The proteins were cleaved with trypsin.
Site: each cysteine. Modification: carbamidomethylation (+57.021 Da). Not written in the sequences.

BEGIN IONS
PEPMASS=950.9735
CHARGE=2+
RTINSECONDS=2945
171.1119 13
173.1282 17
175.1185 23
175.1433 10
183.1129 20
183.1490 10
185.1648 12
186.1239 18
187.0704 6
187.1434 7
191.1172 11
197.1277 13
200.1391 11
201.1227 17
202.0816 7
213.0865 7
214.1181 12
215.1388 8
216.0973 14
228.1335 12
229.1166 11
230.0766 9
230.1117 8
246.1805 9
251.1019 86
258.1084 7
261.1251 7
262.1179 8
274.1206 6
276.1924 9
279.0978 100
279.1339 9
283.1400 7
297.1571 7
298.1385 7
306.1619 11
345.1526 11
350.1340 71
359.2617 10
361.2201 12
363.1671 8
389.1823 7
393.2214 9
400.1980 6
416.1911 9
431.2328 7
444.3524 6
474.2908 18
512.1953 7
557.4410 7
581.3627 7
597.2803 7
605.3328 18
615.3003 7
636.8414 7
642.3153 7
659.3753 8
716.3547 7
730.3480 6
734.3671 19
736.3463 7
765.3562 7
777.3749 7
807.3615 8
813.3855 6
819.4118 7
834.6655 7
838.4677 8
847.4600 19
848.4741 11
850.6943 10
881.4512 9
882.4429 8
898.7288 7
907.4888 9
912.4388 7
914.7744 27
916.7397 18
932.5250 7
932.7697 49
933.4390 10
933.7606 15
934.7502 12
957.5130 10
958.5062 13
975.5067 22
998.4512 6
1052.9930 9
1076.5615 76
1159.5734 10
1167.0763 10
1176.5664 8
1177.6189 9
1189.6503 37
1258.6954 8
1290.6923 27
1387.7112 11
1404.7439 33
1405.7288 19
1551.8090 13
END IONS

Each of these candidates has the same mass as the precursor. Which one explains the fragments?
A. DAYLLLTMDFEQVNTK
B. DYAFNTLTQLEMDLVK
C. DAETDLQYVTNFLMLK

B: DYAFNTLTQLEMDLVK. The counts of b and y ions that match are 3 for A, 14 for B and 1 for C.

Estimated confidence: near certain, 99%
Assignments: 187.14 internal TL-CO | 197.13 internal TL-H2O | 201.12 internal DL-CO | 215.14 internal TL | 216.10 internal NT | 229.12 internal DL | 230.11 internal TQ | 246.18 y2 | 251.10 a2 | 262.12 internal FN | 279.10 b2 | 345.15 internal FNT-H2O | 350.13 b3 | 359.26 y3 | 363.17 internal FNT | 474.29 y4 | 605.33 y5 | 636.84 y11-H2O++ | 716.35 y6-H2O | 734.37 y6 | 807.36 b7-H2O | 847.46 y7 | 957.51 y8-H2O | 958.51 y8-NH3 | 975.51 y8 | 1076.56 y9 | 1189.65 y10 | 1290.69 y11 | 1387.71 y12-NH3 | 1404.74 y12 | 1551.81 y13